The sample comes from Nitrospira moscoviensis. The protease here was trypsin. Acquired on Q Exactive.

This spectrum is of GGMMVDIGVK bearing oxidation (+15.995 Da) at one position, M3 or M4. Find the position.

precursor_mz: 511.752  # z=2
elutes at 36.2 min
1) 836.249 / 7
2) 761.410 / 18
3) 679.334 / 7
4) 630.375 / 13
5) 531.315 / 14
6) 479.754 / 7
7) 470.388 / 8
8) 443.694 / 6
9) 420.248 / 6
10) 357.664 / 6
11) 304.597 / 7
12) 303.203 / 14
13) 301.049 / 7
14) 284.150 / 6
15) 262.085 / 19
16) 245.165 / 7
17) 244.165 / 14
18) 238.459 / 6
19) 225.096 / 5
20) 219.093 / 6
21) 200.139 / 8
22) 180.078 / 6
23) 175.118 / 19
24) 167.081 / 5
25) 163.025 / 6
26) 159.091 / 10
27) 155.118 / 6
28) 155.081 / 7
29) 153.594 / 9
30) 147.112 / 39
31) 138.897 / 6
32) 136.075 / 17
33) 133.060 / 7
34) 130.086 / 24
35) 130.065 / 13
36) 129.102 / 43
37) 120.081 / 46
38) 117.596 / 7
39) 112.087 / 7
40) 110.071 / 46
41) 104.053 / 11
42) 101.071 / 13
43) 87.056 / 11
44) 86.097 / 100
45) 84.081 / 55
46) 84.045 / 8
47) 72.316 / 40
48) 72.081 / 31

The observation of b3 at 262.085 and y7 at 761.410 is consistent with M3 and inconsistent with M4. M3 bears the modification, and the peptide is GGM[Oxidation]MVDIGVK.

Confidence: 98%
Fragment assignments: [(72.081, "Imm-V"), (84.081, "Imm-K-NH3"), (86.097, "Imm-L/I"), (87.056, "a2"), (104.053, "Imm-M"), (129.102, "y1-H2O"), (130.086, "y1-NH3"), (147.112, "y1"), (262.085, "b3"), (303.203, "y3"), (479.754, "precursor-CH4SO++"), (531.315, "y5"), (630.375, "y6"), (761.410, "y7")]